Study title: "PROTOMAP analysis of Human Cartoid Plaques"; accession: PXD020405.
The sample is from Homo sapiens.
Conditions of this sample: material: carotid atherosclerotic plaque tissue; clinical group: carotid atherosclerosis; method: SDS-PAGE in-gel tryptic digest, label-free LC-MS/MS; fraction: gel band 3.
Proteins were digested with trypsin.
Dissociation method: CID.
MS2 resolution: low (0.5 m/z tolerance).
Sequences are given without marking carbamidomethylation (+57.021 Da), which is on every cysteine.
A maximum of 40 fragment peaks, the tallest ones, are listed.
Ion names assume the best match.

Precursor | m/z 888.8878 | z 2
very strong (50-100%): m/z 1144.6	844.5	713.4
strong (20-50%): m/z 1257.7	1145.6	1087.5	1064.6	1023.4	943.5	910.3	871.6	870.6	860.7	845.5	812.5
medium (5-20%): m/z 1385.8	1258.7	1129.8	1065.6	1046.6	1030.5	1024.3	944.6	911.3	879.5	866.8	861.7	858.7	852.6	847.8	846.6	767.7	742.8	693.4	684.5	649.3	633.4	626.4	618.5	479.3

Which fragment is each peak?
479.3 y_4; 626.4 y_5; 633.4 b_5; 693.4 y_13 2+; 713.4 y_6; 812.5 y_7; 943.5 y_8; 944.6 y_8 isotope; 1030.5 y_9; 1046.6 b_10-H2O; 1064.6 b_10; 1065.6 b_10 isotope; 1087.5 y_10; 1144.6 y_11; 1145.6 y_11 isotope; 1257.7 y_12; 1258.7 y_12 isotope; 1385.8 y_13 or b_13

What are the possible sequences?
YEVQLGGSMVSM(ox)SGCR (0.99)